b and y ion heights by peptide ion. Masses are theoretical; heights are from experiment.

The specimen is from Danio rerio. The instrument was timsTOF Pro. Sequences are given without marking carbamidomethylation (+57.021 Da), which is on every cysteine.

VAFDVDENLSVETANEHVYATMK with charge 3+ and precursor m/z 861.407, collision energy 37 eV
<peaks>
790.375=100 (y14++);
433.208=93 (b4);
379.201=38 (y3);
697.324=38 (y12++);
1025.973=35 (y18++);
450.238=34 (y4);
903.938=34 (y16++);
546.761=33 (y9++);
846.917=33 (y15++);
849.429=32 (y7);
1092.514=31 (y9);
278.153=31 (y2);
1066.992=28 (b19++);
1206.555=28 (y21++);
968.459=26 (y17++);
1242.073=26 (y22++);
318.181=23 (b3);
712.370=23 (y6);
978.471=20 (y8);
613.301=17 (y5);
582.279=16 (y10++);
632.803=15 (y11++);
746.859=15 (y13++);
1264.599=15 (y11);
532.277=12 (b5);
1075.507=9 (y19++);
776.346=8 (b7);
890.389=7 (b8);
985.461=7 (b18++);
647.304=6 (b6);
1003.473=6 (b9);
1133.021=6 (y20++);
1163.551=6 (y10)
</peaks>

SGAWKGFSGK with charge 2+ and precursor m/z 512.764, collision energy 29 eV
<peaks>
530.272=100 (b5);
495.256=83 (y5);
623.351=68 (y6);
291.166=65 (y3);
402.177=65 (b4);
734.362=54 (b7);
809.430=43 (y7);
438.235=35 (y4);
821.394=32 (b8);
880.468=19 (y8);
878.416=14 (b9)
</peaks>

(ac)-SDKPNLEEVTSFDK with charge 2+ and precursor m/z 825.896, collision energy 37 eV
<peaks>
826.394=100 (b7);
373.172=4 (b3);
1278.621=3 (y11);
409.208=3 (y3);
696.356=3 (y6);
584.267=2 (b5);
470.225=1 (b4);
597.288=1 (y5);
1504.680=1 (b13);
245.077=1 (b2);
1155.553=1 (b10);
697.352=1 (b6);
496.240=1 (y4);
955.437=1 (b8);
262.140=1 (y2);
954.441=1 (y8);
1181.568=1 (y10);
1067.526=1 (y9);
1054.505=1 (b9);
1389.653=1 (b12);
825.399=1 (y7);
1242.585=1 (b11)
</peaks>

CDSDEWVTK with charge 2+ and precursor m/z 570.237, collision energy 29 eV
<peaks>
248.160=100 (y2);
864.410=80 (y7);
276.065=78 (b2);
979.437=62 (y8);
607.166=49 (b5);
777.378=47 (y6);
478.124=41 (b4);
347.229=35 (y3);
363.097=33 (b3);
533.308=31 (y4);
662.351=31 (y5);
793.246=31 (b6);
892.314=22 (b7)
</peaks>

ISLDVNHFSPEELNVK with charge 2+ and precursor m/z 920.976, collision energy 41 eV
<peaks>
473.308=100 (y4);
246.181=88 (y2);
528.303=83 (b5);
642.346=61 (b6);
429.234=58 (b4);
602.351=57 (y5);
360.224=49 (y3);
915.478=46 (y8);
1013.505=36 (b9);
1313.648=36 (y11);
828.446=28 (y7);
926.473=28 (b8);
779.405=26 (b7);
1062.547=13 (y9);
1199.605=12 (y10)
</peaks>

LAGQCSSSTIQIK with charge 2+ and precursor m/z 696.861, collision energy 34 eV
<peaks>
388.255=100 (y3);
370.208=64 (b4);
260.197=51 (y2);
501.340=43 (y4);
530.239=43 (b5);
617.271=30 (b6);
689.419=30 (y6);
1023.514=30 (y9);
776.451=17 (y7);
791.335=17 (b8);
242.150=14 (b3);
863.483=14 (y8);
1208.594=14 (y11);
602.387=13 (y5)
</peaks>

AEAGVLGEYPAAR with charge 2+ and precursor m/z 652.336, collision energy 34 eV
<peaks>
763.373=100 (y7);
329.146=24 (b4);
414.246=19 (y4);
577.309=16 (y5);
428.214=14 (b5);
706.352=13 (y6);
1103.584=7 (y11);
272.124=5 (b3);
201.087=2 (b2);
727.362=2 (b8);
541.298=2 (b6);
317.193=2 (y3);
246.156=1 (y2);
975.526=1 (y9);
1032.547=1 (y10);
876.457=1 (y8);
598.320=1 (b7);
890.425=1 (b9);
1232.627=1 (y12)
</peaks>